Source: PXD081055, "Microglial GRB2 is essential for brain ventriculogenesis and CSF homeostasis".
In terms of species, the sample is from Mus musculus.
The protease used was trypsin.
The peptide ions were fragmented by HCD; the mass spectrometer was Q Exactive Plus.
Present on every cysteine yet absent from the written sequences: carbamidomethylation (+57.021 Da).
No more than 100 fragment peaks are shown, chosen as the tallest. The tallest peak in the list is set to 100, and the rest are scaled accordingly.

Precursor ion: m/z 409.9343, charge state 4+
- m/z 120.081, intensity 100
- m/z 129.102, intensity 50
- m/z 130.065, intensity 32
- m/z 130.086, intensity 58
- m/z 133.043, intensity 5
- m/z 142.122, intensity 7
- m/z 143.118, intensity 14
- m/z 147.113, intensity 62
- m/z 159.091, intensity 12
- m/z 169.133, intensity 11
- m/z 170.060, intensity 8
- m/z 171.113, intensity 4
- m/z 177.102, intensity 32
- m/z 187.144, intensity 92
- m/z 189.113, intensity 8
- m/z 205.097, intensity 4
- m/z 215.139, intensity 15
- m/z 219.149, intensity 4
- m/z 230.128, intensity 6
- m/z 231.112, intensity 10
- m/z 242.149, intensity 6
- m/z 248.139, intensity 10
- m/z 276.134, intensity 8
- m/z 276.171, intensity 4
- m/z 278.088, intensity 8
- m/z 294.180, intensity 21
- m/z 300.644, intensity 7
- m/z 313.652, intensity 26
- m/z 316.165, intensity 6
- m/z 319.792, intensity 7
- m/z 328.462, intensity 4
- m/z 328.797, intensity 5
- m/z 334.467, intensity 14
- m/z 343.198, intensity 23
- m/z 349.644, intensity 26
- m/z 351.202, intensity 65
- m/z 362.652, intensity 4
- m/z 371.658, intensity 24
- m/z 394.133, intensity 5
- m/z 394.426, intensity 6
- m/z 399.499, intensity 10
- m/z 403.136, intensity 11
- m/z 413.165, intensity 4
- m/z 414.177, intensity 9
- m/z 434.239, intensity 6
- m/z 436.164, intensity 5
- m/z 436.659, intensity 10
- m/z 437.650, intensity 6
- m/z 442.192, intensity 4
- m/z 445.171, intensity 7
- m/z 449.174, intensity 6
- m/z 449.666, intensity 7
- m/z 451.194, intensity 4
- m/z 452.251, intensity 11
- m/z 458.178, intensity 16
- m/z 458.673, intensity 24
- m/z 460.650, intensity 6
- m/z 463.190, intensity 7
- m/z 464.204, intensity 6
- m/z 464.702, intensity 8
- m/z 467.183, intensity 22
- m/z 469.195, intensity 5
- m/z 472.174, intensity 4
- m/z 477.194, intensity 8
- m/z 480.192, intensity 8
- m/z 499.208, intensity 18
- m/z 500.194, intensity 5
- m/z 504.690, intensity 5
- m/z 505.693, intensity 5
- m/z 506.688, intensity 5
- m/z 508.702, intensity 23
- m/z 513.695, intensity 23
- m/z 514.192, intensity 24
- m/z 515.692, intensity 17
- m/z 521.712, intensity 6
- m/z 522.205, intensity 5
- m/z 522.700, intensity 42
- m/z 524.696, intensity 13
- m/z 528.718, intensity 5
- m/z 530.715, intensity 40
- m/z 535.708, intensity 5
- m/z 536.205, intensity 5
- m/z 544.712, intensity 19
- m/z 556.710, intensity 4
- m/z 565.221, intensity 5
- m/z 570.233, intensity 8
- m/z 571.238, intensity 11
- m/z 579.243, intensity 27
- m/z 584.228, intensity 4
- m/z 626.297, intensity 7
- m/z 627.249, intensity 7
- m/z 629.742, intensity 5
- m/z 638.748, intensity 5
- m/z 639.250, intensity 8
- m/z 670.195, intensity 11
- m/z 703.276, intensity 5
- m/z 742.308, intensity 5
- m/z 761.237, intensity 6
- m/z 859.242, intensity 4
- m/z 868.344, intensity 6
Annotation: y1 147.113, y2 294.180, y3 351.202, y4 452.251, y8++ 524.696, b2 215.139, b3 343.198, b6 742.308, y1-H2O 129.102, y1-NH3 130.086, y2-H2O 276.171, y4-H2O 434.239, y8-H2O++ 515.692, y9-H2O++ 565.221, y10-NH3++ 639.250, y11-NH3++ 703.276, a2 187.144, immonium F 120.081, immonium C(cam) 133.043, immonium W 159.091
Possible identities: {"TIQFVDWCPTGFK, carrying a calcium ion in place of two protons (+37.947 Da) at an undetermined site": "90%"}